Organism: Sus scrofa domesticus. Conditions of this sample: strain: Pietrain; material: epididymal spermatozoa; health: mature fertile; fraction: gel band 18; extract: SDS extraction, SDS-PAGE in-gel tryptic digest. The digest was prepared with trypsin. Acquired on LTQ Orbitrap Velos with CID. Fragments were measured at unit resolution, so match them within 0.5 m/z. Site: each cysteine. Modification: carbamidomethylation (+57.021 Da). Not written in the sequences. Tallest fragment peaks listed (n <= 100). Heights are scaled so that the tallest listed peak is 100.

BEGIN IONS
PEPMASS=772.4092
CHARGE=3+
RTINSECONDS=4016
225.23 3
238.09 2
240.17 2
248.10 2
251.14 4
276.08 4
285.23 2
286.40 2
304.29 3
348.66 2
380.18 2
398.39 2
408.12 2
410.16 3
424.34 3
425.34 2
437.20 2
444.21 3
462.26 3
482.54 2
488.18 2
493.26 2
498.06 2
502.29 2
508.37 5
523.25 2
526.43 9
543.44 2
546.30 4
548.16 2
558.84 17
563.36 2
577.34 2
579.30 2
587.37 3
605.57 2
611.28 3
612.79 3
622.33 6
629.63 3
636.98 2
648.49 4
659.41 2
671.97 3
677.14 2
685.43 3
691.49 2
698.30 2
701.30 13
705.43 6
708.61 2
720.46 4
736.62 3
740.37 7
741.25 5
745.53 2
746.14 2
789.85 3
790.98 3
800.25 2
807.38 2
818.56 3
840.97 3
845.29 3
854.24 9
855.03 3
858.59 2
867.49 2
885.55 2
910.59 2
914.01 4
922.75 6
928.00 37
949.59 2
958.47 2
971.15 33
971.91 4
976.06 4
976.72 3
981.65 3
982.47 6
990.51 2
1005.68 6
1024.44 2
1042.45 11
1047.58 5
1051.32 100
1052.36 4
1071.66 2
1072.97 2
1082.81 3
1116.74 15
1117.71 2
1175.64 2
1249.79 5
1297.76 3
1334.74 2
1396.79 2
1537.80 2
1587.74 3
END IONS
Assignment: TLCSFQVYTVPWKGTTSLVK
Chance of being right: 90%
Chemical formula: C107H167N25O30S
Theoretical neutral mass: 2314.2031 Da
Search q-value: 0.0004
Stretches of unproven order: T1-L2, Y8-V10, P11-K13, T15-K20
Peak labels: y6 at 648.49; y7 +G at 705.43; y10 +PWK at 1116.74; y10 2+ at 558.84; y13 2+ +YTV at 740.37; y14 2+ +V at 789.85; y15 2+ +Q at 854.24; y16 2+ +F at 928.00; y17 2+ +S at 971.15; y18 2+ +C at 1051.32; y18 3+ at 701.30; b4 at 462.26; b4-H2O at 444.21; b8-NH3 at 982.47; y18-H2O 2+ or y18-NH3 2+ at 1042.45; y10 isotope at 1117.71